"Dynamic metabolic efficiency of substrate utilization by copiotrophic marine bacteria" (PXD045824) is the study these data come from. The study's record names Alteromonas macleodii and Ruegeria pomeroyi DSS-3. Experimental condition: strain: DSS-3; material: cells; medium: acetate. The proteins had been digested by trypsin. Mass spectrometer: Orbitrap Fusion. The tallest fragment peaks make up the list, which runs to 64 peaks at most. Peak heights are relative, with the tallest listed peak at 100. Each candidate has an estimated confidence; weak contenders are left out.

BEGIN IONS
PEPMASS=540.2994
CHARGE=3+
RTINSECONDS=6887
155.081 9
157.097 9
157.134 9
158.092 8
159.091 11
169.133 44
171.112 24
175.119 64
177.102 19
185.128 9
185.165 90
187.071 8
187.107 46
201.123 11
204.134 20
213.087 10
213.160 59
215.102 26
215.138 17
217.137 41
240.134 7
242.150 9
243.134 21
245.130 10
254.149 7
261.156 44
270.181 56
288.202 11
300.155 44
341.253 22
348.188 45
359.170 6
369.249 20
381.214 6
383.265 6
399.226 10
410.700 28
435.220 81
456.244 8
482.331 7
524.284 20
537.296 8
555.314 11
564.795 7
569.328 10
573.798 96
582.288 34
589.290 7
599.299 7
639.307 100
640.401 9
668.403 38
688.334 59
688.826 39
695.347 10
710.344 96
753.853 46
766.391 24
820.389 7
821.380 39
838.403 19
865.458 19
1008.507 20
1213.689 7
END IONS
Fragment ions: 204.134 y2 +GK, 261.156 y3 +G, 348.188 y4 +S, 435.220 y5 +S, 582.288 y6 +F, 639.307 y7 +G, 710.344 y8 +A, 838.403 y9 +Q, 1008.507 y11 +GI, 213.160 b2 +VL, 270.181 b3 +G, 369.249 b4 +V, 482.331 b5 +L, 668.403 b7 +EG, 187.107 y2-NH3, 820.389 y9-H2O, 821.380 y9-NH3, 410.700 y9-H2O++, 695.347 y15-NH3++, 185.165 a2, 341.253 a4, 640.401 a7, 157.097 int GV, 171.112 int LG, 187.071 int EG, 215.138 int LE-CO, 242.150 int IQ, 243.134 int LE, 300.155 int LEG, 383.265 int LGVL, 399.226 int GVLE
Rank 1: VLGVLEGIQAGFSSGGK
Match probability: 99%
PTMs: none; Monoisotopic mass: 1617.8726 Da; Error: +2.3 ppm; Cleavages seen: 14 of 16; From protein: Catalase-peroxidase (katG, Q5LLG6); Location: 512-528; Measured neutral mass: 1617.876 Da; Residues whose order the peaks leave open: V1-L2, G16-K17